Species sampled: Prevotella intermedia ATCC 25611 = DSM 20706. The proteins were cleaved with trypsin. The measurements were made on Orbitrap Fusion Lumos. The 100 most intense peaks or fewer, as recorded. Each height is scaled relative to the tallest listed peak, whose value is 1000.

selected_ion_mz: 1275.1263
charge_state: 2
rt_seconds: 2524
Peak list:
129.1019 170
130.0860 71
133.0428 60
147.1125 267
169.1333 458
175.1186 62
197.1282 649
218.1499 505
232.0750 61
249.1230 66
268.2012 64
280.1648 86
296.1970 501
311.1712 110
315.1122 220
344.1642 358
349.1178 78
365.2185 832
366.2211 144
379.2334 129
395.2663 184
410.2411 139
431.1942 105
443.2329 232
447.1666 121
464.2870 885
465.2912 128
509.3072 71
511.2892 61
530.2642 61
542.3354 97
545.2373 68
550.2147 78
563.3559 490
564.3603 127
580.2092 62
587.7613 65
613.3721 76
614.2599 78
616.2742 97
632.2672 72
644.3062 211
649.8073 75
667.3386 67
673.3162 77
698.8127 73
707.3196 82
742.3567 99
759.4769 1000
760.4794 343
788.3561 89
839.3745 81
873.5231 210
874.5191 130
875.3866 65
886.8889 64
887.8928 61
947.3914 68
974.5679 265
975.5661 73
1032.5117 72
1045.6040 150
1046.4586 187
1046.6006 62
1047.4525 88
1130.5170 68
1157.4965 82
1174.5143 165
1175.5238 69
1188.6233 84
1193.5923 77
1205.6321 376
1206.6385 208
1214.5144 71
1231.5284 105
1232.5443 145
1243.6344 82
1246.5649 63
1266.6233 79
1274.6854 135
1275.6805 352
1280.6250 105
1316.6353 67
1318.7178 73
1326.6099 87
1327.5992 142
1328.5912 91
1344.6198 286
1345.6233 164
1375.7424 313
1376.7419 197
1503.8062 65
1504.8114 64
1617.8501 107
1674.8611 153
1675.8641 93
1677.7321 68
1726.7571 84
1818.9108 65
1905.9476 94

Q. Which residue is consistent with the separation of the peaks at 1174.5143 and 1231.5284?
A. Observed difference: 57.0141. Matching residue: glycine (G). Residue mass: 57.0215.

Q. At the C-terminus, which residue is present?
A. Lysine, symbol K.

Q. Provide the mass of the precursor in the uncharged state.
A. The calculation (m/z − 1.00728) × 2 returns 2548.238 Da.

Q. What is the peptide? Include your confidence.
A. VPVM(ox)SNSGSGNQGIC(cam)ATNPVVVFAK
Confidence: very strong

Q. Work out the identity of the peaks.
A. y7 at 759.4769, y4 at 464.2870, y3 at 365.2185, b2 at 197.1282, y2 at 218.1499, b3 at 296.1970, y5 at 563.3559, a2 at 169.1333, y11 at 1205.6321, PVM(ox) internal at 344.1642, y7 13C at 760.4794, y13 at 1375.7424, b14 at 1344.6198, y1 at 147.1125, y9 at 974.5679, b4 at 443.2329, b6 at 644.3062, y8 at 873.5231, y11 13C at 1206.6385, y13 13C at 1376.7419, b11 at 1046.4586, PVVV internal at 395.2663, y1-H2O at 129.1019, b12 at 1174.5143, b14 13C at 1345.6233, y16 at 1674.8611, y10 at 1045.6040, y3 13C at 366.2211, b14-NH3 at 1327.5992, NPVV internal at 410.2411, y8 13C at 874.5191, b4-CH4SO at 379.2334, y4 13C at 465.2912, y5 13C at 564.3603, C(cam)ATN internal at 447.1666, NPV internal at 311.1712, y15 at 1617.8501, b14-CH4SO at 1280.6250, b13 at 1231.5284, PVM(ox)S internal at 431.1942, PVVVF internal at 542.3354, y19 at 1905.9476, y16 13C at 1675.8641, b14-NH3 13C at 1328.5912, b8 at 788.3561, b14-H2O at 1326.6099, b12-NH3 at 1157.4965, parent-NH3(2+) at 1266.6233, M(ox)SN internal at 349.1178, PVVVFA internal at 613.3721, y12 at 1318.7178, y9 13C at 975.5661, PVM(ox)SNS internal at 632.2672, b13-NH3 at 1214.5144, y1-NH3 at 130.0860, b12 13C at 1175.5238, PVM(ox)SN internal at 545.2373, b7-CH4SO at 667.3386, y18 at 1818.9108, y14 at 1503.8062, b9 at 875.3866, a3 at 268.2012, y14 13C at 1504.8114, y10 13C at 1046.6006, C(cam)A internal at 232.0750, b5 at 530.2642, C(cam) immonium at 133.0428

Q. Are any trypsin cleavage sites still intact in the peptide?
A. There are none.

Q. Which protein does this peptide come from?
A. UPF0597 protein CLI71_04110 (CLI71_04110, A0A2A6EGP1), residues 260 to 284 (not unique: other genes encoding it, 11).

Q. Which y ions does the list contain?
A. y1, y2, y3, y4, y5, y7, y8, y9, y10, y11, y12, y13, y14, y15, y16, y18 and y19.